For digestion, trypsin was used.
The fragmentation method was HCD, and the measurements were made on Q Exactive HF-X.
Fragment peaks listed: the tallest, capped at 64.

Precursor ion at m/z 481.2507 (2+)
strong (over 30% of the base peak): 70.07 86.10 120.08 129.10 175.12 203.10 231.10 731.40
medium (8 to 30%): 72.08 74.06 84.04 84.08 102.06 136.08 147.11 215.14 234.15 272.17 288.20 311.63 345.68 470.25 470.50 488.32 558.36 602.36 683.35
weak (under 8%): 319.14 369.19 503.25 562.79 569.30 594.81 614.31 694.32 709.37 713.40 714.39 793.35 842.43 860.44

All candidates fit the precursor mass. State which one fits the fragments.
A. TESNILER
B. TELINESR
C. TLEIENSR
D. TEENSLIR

Answer D: TEENSLIR.

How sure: 99%
What each peak is: 74.06: a1 | 84.04: immonium E-H2O | 86.10: immonium L/I | 102.06: immonium E | 175.12: y1 | 203.10: a2 | 231.10: b2 | 288.20: y2 | 488.32: y4 | 602.36: y5 | 713.40: y6-H2O | 731.40: y6 | 842.43: y7-H2O | 860.44: y7